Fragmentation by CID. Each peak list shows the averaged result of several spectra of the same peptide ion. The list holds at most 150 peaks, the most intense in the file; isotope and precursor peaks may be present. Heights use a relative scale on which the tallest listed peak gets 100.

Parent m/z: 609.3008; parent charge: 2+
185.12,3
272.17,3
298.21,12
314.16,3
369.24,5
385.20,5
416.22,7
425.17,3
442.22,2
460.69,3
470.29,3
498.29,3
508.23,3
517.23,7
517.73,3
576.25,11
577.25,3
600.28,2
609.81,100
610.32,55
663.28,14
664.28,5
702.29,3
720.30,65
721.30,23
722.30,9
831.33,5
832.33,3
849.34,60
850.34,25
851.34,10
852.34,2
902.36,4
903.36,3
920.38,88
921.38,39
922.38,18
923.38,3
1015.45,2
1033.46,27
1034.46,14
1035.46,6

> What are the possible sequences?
{"AIIAEGSC[Carbamidomethyl]GSPR": 0.99}

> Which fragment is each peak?
272.17 (y2), 416.22 (y4), 576.25 (y5), 663.28 (y6), 720.30 (y7), 849.34 (y8), 425.17 (y8^2), 920.38 (y9), 460.69 (y9^2), 1033.46 (y10), 517.23 (y10^2), 185.12 (b2), 298.21 (b3), 369.24 (b4), 498.29 (b5), 702.29 (y7-H2O), 831.33 (y8-H2O), 902.36 (y9-H2O), 1015.45 (y10-H2O), 508.23 (y10-H2O^2), 470.29 (a5), 600.28 (prec-H2O^2), 314.16 (int(IAE)), 517.73 (y10^2 isotope), 577.25 (y5 isotope), 664.28 (y6 isotope), 721.30 (y7 isotope), 722.30 (y7 2nd isotope), 832.33 (y8-H2O isotope), 850.34 (y8 isotope), 851.34 (y8 2nd isotope), 852.34 (y8 3rd isotope), 903.36 (y9-H2O isotope), 921.38 (y9 isotope), 922.38 (y9 2nd isotope), 923.38 (y9 3rd isotope), 1034.46 (y10 isotope), 1035.46 (y10 2nd isotope)

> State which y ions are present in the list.
y2, y4, y5, y6, y7, y8, y9 and y10.